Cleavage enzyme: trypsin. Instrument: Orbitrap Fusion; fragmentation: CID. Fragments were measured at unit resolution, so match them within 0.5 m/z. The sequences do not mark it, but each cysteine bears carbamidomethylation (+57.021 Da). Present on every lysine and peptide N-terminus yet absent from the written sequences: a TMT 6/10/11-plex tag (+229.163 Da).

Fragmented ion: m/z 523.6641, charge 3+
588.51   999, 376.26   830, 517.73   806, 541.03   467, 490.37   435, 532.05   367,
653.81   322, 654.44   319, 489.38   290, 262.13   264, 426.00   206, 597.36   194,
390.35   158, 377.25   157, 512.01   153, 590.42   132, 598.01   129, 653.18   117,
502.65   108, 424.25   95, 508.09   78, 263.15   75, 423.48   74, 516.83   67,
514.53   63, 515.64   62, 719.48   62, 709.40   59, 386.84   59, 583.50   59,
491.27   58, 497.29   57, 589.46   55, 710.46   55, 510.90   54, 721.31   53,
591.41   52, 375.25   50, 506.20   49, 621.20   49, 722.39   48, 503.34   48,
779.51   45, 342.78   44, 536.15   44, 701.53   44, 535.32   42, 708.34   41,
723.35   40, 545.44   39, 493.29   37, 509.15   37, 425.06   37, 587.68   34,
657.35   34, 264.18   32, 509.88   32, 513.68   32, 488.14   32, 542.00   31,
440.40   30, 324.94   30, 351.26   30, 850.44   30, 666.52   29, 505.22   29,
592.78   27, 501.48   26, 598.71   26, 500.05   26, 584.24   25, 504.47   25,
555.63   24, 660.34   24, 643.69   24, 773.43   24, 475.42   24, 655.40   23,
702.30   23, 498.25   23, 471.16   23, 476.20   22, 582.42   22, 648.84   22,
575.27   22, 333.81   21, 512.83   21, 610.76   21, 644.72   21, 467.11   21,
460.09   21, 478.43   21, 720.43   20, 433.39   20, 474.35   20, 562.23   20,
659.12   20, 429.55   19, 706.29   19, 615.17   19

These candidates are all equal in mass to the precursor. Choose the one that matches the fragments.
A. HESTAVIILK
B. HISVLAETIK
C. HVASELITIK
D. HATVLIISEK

Choice B (HISVLAETIK).

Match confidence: 99%
Identified fragments:
  376.26 y1
  377.25 y1 M+1
  390.35 b5²⁺
  426.00 b6²⁺
  489.38 y2
  490.37 b7²⁺
  517.73 precursor-H2O³⁺
  532.05 b8-H2O²⁺
  541.03 b8²⁺
  588.51 b9-H2O²⁺
  590.42 y3
  591.41 y3 M+1
  597.36 b9²⁺
  719.48 y4
  720.43 y4 M+1
  779.51 b5
  850.44 b6